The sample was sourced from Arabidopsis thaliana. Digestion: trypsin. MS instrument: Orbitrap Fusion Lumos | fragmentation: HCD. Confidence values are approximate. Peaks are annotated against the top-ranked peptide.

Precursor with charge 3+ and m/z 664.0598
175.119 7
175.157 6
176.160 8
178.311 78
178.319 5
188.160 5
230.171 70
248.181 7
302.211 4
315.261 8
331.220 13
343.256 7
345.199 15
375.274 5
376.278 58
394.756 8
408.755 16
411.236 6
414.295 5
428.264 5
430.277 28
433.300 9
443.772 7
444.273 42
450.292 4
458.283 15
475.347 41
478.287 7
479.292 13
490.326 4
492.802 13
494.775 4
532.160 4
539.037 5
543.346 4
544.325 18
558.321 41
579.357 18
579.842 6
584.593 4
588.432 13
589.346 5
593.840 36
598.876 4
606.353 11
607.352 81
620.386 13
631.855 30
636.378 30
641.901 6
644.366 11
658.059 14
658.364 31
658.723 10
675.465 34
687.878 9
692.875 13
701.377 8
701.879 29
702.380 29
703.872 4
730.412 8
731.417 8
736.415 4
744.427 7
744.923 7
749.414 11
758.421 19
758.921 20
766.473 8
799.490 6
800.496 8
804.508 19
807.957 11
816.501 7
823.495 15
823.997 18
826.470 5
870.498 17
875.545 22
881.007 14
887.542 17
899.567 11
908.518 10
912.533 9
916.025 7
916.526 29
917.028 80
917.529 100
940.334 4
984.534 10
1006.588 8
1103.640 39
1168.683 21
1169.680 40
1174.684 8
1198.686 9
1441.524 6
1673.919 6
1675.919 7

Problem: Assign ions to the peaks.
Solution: 230.171 [cleaved tag]; 345.199 [b1]; 376.278 [y1]; 408.755 [b3(2+)]; 444.273 [b4(2+)]; 475.347 [y2]; 492.802 [b5(2+)]; 543.346 [internal-NK[TMT6plex]A]; 558.321 [b6(2+)]; 588.432 [y3]; 593.840 [b7(2+)]; 658.059 [precursor-H2O(3+)]; 658.364 [b8(2+)]; 675.465 [y4]; 692.875 [b9-H2O(2+)]; 701.879 [b9(2+)]; 702.380 [b9(2+)+i]; 749.414 [b10-H2O(2+)]; 758.421 [b10(2+)]; 758.921 [b10(2+)+i]; 766.473 [y10(2+)]; 804.508 [y5]; 807.957 [b11(2+)]; 816.501 [b3]; 823.495 [y11(2+)]; 823.997 [y11(2+)+i]; 875.545 [y6]; 887.542 [b4]; 1006.588 [y7]; 1103.640 [y8]; 1174.684 [y9]

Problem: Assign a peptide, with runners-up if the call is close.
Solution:
* [TMT6plex]-DNK[TMT6plex]APMAESLVK[TMT6plex] (confident, 99%)

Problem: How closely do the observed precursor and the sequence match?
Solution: Calculated m/z 664.0585 implies an error of +1.9 ppm.

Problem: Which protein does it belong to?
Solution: NADP-dependent glyceraldehyde-3-phosphate dehydrogenase (ALDH11A3, Q1WIQ6), residues 90 to 101 (not unique: other genes encoding it, 2).

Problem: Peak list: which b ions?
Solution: b1, b3, b4, b5, b6, b7, b8, b9, b10 and b11.

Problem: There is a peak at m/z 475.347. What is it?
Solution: The peak at m/z 475.347 belongs to y2, i.e. the last 2 residues (VK), charge 1+.